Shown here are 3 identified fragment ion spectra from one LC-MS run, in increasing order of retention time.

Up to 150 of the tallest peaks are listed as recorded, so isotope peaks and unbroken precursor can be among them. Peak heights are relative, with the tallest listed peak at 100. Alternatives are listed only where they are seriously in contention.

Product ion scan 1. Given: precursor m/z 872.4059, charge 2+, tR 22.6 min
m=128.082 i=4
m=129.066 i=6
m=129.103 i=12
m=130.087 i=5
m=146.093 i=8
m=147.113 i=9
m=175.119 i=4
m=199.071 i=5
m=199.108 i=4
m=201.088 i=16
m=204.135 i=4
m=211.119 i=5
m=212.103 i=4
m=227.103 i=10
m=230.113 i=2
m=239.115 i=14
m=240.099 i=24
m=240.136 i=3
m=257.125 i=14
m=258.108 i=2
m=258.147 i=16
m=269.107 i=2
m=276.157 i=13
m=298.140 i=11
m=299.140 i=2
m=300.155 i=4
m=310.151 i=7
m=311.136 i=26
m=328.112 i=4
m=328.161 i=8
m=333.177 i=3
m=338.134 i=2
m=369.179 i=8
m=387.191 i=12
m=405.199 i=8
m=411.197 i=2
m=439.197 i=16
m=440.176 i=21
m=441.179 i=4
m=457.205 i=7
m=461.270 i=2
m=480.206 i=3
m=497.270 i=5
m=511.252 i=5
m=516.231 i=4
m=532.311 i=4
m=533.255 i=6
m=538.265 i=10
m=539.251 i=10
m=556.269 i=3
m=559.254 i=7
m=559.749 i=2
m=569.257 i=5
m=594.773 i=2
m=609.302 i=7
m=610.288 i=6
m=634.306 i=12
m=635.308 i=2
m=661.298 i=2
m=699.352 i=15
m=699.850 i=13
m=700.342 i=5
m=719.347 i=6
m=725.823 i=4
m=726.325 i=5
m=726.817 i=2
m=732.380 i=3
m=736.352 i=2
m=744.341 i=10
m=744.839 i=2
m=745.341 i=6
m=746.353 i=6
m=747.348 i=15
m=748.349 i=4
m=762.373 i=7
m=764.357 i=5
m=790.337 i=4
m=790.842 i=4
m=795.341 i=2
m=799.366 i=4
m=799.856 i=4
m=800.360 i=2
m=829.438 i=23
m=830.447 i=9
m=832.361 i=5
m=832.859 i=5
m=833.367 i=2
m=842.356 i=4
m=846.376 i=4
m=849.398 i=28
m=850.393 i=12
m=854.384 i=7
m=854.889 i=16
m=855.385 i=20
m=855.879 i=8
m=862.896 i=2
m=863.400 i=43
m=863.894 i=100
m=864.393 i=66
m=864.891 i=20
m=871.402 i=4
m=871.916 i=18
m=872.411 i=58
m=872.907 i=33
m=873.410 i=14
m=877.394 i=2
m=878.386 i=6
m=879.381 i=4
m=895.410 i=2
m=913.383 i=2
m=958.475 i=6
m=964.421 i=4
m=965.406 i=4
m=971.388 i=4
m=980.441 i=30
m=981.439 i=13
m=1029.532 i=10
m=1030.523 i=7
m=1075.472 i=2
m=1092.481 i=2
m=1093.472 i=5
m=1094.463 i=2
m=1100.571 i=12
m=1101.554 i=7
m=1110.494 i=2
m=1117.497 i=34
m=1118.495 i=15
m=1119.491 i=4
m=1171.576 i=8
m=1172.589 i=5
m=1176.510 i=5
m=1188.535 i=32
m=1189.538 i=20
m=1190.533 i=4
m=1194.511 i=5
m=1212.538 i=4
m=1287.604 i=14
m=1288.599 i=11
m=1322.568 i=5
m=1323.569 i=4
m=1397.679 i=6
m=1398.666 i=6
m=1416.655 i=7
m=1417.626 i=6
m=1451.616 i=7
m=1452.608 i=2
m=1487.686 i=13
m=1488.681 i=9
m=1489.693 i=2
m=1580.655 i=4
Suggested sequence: QQAEVAHMSQTQEEK
ID confidence: confident
PTMs: none
Precursor error: +4.5 ppm
Explained intensity: 69%
Bonds covered: 13 of 14
Source protein: Phakinin (BFSP2, Q13515)
Annotated peaks:
y1-H2O	129.103
y1-NH3	130.087
y1	147.113
int(AE)	201.088
int(QT-H2O)	212.103
int(QT)	230.113
b2-H2O	239.115
b2-NH3	240.099
b2	257.125
int(QE)	258.108
y2-H2O	258.147
int(HM)	269.107
y2	276.157
int(AEV)	300.155
b3-H2O	310.151
b3-NH3	311.136
b3	328.161
y3-H2O	387.191
y3	405.199
b4-H2O	439.197
b4-NH3	440.176
b4-NH3 iso1	441.179
b4	457.205
y4-NH3	516.231
y4	533.255
b5-H2O	538.265
b5-NH3	539.251
b5	556.269
y9^2	559.254
y10^2	594.773
b6-H2O	609.302
b6-NH3	610.288
y5	634.306
y5 iso1	635.308
b12-H2O^2	661.298
b13-H2O^2	725.823
b13-NH3^2	726.325
y13^2	744.341
y13^2 iso1	744.839
b7-H2O	746.353
b7-NH3	747.348
b7-NH3 iso1	748.349
y6	762.373
y14-H2O^2	799.366
y14-NH3^2	799.856
y14-NH3^2 iso1	800.360
y7	849.398
precursor-H2O^2	863.400
precursor-NH3^2	863.894
precursor-NH3^2 iso1	864.393
precursor-NH3^2 iso2	864.891
precursor^2	872.411
precursor^2 iso1	872.907
precursor^2 iso2	873.410
b8-H2O	877.394
b8-NH3	878.386
b8	895.410
y8	980.441
y8 iso1	981.439
b10-H2O	1092.481
b10-NH3	1093.472
b10	1110.494
y9	1117.497
y9 iso1	1118.495
y9 iso2	1119.491
y10	1188.535
y10 iso1	1189.538
y10 iso2	1190.533
y11	1287.604
y11 iso1	1288.599
y12	1416.655
b13-NH3	1451.616
b13-NH3 iso1	1452.608
y13	1487.686
y13 iso1	1488.681
y13 iso2	1489.693
b14-NH3	1580.655

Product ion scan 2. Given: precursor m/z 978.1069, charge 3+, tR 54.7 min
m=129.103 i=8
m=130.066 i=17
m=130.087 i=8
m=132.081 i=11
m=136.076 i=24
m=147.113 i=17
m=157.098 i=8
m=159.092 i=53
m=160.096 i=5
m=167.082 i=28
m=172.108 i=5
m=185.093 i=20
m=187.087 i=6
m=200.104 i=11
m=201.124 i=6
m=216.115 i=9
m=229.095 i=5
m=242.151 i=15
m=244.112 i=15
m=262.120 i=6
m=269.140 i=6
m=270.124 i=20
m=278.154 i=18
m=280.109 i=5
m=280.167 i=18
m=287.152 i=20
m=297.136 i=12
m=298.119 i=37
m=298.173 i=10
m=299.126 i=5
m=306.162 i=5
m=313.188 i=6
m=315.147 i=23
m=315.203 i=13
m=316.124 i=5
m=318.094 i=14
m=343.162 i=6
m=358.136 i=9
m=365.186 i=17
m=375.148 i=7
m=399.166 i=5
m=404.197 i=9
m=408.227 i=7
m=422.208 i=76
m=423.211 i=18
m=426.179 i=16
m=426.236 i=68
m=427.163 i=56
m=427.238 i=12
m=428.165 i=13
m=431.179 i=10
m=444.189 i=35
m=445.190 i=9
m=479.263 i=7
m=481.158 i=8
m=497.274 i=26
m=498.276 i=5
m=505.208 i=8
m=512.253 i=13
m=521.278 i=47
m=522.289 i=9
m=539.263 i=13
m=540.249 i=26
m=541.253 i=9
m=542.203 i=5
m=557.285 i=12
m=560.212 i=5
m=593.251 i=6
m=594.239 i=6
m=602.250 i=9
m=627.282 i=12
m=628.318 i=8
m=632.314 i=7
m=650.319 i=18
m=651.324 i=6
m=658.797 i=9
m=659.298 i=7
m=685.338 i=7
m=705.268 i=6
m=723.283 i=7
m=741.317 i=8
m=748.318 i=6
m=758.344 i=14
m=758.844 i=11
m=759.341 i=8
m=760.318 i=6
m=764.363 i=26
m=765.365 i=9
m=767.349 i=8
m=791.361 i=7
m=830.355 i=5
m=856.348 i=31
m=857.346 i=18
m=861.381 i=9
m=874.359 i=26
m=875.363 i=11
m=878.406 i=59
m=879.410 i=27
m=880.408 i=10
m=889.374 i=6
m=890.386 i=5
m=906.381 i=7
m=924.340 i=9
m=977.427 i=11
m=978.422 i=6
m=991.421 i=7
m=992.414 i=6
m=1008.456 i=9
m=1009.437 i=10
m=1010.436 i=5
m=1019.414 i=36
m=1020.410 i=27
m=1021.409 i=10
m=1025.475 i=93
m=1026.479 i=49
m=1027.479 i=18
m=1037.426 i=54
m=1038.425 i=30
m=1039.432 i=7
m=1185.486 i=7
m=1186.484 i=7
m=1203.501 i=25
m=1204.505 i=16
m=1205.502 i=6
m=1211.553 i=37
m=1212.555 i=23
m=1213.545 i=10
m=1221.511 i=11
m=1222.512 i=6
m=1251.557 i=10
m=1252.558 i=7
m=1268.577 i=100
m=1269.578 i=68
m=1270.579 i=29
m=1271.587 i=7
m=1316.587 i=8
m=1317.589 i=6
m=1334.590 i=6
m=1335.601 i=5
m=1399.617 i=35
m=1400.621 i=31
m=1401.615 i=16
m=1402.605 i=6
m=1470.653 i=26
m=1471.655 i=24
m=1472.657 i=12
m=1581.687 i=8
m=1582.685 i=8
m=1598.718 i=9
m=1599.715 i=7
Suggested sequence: QWEISDDYPSLQAMGWFNNEVGSMK
ID confidence: confident
PTMs: none
Precursor error: +4.9 ppm
Explained intensity: 83%
Bonds covered: 19 of 24
Source protein: Beta-crystallin A3 (CRYBA1, P05813)
Annotated peaks:
y1-H2O	129.103
y1-NH3	130.087
imm(Y)	136.076
y1	147.113
int(VG)	157.098
imm(W)	159.092
imm(W) iso1	160.096
int(PS-H2O)	167.082
int(QA-CO)	172.108
int(PS)	185.093
int(QA)	200.104
int(IS)	201.124
int(NN)	229.095
int(LQ)	242.151
int(FN)	262.120
y2	278.154
a2	287.152
b2-H2O	297.136
b2-NH3	298.119
b2-NH3 iso1	299.126
int(LQA)	313.188
b2	315.147
int(SDD)	318.094
int(NEV)	343.162
int(NNE)	358.136
y3	365.186
int(MGW)	375.148
y4-H2O	404.197
y4	422.208
y4 iso1	423.211
b3-H2O	426.179
int(PSLQ)	426.236
b3-NH3	427.163
int(PSLQ) iso1	427.238
b3-NH3 iso1	428.165
int(ISDD)	431.179
b3	444.189
b3 iso1	445.190
int(SDDY)	481.158
int(PSLQA)	497.274
int(PSLQA) iso1	498.276
int(FNNE)	505.208
y5	521.278
b4-H2O	539.263
b4-NH3	540.249
b4-NH3 iso1	541.253
b5-NH3	627.282
int(PSLQAM)	628.318
y6-H2O	632.314
y6	650.319
y6 iso1	651.324
b6-H2O	741.317
y7	764.363
y7 iso1	765.365
b7-H2O	856.348
b7-H2O iso1	857.346
y8-NH3	861.381
b7	874.359
b7 iso1	875.363
y8	878.406
y8 iso1	879.410
y8 iso2	880.408
y9-NH3	1008.456
b8-H2O	1019.414
b8-H2O iso1	1020.410
b8-H2O iso2	1021.409
y9	1025.475
y9 iso1	1026.479
y9 iso2	1027.479
b8	1037.426
b8 iso1	1038.425
b8 iso2	1039.432
b10-H2O	1203.501
b10-H2O iso1	1204.505
b10-H2O iso2	1205.502
y10	1211.553
y10 iso1	1212.555
b10	1221.511
b10 iso1	1222.512
y11-NH3	1251.557
y11-NH3 iso1	1252.558
y11	1268.577
y11 iso1	1269.578
y11 iso2	1270.579
y11 iso3	1271.587
b11-H2O	1316.587
b11-H2O iso1	1317.589
b11	1334.590
b11 iso1	1335.601
y12	1399.617
y12 iso1	1400.621
y12 iso2	1401.615
y13	1470.653
y13 iso1	1471.655
y13 iso2	1472.657
y14-NH3	1581.687
y14-NH3 iso1	1582.685
y14	1598.718
y14 iso1	1599.715

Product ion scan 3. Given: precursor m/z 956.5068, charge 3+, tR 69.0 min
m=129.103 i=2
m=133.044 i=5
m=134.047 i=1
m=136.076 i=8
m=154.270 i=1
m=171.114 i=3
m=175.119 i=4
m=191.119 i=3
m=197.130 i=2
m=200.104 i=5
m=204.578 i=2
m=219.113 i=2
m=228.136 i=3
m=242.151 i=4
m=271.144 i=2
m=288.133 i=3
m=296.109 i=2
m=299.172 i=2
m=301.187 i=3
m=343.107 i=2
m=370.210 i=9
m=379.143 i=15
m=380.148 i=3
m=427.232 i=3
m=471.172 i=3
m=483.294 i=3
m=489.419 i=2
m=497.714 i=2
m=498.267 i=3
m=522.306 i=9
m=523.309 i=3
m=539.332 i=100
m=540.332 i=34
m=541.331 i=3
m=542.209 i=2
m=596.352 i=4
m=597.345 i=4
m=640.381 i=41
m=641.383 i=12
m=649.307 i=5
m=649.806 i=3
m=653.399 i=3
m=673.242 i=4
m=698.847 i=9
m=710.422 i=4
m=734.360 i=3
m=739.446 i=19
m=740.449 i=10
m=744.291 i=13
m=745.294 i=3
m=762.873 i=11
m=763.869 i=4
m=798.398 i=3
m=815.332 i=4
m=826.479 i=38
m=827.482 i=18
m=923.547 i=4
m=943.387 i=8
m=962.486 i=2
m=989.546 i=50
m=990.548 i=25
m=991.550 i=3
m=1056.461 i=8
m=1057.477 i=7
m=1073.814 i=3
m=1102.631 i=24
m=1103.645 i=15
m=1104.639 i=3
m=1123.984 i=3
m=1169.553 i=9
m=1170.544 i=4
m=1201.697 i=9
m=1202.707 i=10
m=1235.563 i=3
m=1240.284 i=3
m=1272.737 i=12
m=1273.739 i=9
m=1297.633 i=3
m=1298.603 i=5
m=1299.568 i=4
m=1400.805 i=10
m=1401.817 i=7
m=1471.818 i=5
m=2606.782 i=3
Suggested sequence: AFC[Carbamidomethyl]YMAAQLLGAVAGAAVLYSVTPPAVR
ID confidence: confident
PTMs: carbamidomethylation on C3
Precursor error: +3.9 ppm
Explained intensity: 78%
Bonds covered: 20 of 27
Source protein: Lens fiber major intrinsic protein (MIP, P30301)
Annotated peaks:
imm(C(cam))	133.044
imm(C(cam)) iso1	134.047
imm(Y)	136.076
int(LG)	171.114
y1	175.119
a2	191.119
int(AQ)	200.104
b2	219.113
int(GAV)	228.136
int(QL)	242.151
int(GAVA)	299.172
b3	379.143
b3 iso1	380.148
int(FC[Carbamidomethyl]Y)	471.172
y5-NH3	522.306
y5-NH3 iso1	523.309
y5	539.332
y5 iso1	540.332
y5 iso2	541.331
b4	542.209
y6	640.381
y6 iso1	641.383
b5	673.242
y7	739.446
y7 iso1	740.449
b6	744.291
b6 iso1	745.294
b7	815.332
y8	826.479
y8 iso1	827.482
b8	943.387
y9	989.546
y9 iso1	990.548
y9 iso2	991.550
b9	1056.461
y10	1102.631
b10	1169.553
y11	1201.697
y11 iso1	1202.707
y12	1272.737
y12 iso1	1273.739
y14	1400.805
y14 iso1	1401.817
y15	1471.818

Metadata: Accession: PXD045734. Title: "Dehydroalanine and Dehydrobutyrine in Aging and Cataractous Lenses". The sample derives from Homo sapiens. Lens regions homogenized and split into water-soluble, urea-soluble and urea-insoluble fractions; reduced, alkylated, trypsin-digested, STAGE-tip cleaned; nanoLC C18 90-min gradient, Q Exactive Plus, data-dependent HCD MS/MS. Sample conditions: material: lens fiber cells; extract: urea-insoluble fraction; lens region: inner nucleus. Proteolysis was carried out with trypsin. These are HCD spectra.